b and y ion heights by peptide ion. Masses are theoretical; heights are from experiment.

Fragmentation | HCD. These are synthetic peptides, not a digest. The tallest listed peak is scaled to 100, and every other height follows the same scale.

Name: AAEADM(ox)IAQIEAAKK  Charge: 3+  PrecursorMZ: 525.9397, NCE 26
143.081,48 b2
147.113,4 y1
272.124,11 b3
275.208,3 y2
330.208,2 y6^2+
343.161,3 b4
346.245,3 y3
394.237,1 y7^2+
417.282,5 y4
429.756,6 y8^2+
486.298,4 y9^2+
546.325,9 y5
559.816,9 y10^2+
605.224,3 b6
617.329,25 y11^2+
652.848,66 y12^2+
659.409,8 y6
717.369,100 y13^2+
752.887,24 y14^2+
787.467,9 y7
858.504,11 y8
917.403,1 b9
971.588,3 y9

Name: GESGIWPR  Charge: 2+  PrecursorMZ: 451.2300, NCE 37
175.119,39 y1
187.071,43 b2
272.172,72 y2
274.103,4 b3
331.125,1 b4
458.251,88 y3
571.335,23 y4
628.357,44 y5
715.389,100 y6

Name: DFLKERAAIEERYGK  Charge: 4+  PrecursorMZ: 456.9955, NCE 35
147.113,13 y1
204.134,6 y2
262.153,4 y4^2+
263.103,29 b2
326.674,34 y5^2+
367.198,5 y3
376.187,2 b3
391.196,5 y6^2+
395.216,3 b6^2+
398.219,5 y10^3+
430.735,11 b7^2+
441.233,22 y11^3+
447.738,6 y7^2+
466.253,6 b8^2+
483.256,2 y8^2+
483.932,71 y12^3+
486.928,7 b12^3+
521.626,100 y13^3+
522.795,3 b9^2+
523.299,7 y4
560.290,8 b14^3+
570.649,7 y14^3+
587.317,3 b10^2+
596.825,8 y10^2+
652.341,32 y5
661.347,78 y11^2+
725.394,50 y12^2+
781.384,24 y6
781.936,3 y13^2+
894.468,4 y7
931.500,1 b8
965.505,1 y8
1036.542,1 y9

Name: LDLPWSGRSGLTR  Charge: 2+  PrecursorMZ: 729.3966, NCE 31
175.119,4 y1
229.118,2 b2
558.799,6 y10^2+
615.341,100 y11^2+

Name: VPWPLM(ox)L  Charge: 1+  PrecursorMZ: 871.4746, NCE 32
197.128,16 b2
279.137,37 y2
383.208,15 b3
392.221,10 y3
480.261,9 b4
489.274,100 y4
593.345,5 b5
675.353,16 y5
772.406,10 y6

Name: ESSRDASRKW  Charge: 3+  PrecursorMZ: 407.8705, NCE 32
205.097,10 y1
288.666,9 y4^2+
324.185,38 y5^2+
333.192,11 y2
381.698,5 y6^2+
445.210,56 b8^2+
459.749,9 y7^2+
489.293,9 y3
503.265,56 y8^2+
509.257,87 b9^2+
546.781,100 y9^2+
575.242,7 b5
576.325,40 y4
647.362,10 y5
762.389,9 y6

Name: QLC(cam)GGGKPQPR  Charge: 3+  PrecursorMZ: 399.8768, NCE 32
175.119,8 y1
242.150,2 b2
249.145,13 y4^2+
272.172,21 y2
313.193,3 y5^2+
341.703,2 y6^2+
370.214,10 y7^2+
398.725,26 y8^2+
400.230,20 y3
478.740,19 y9^2+
497.283,100 y4
625.378,1 y5
682.399,3 y6
739.421,5 y7
796.442,6 y8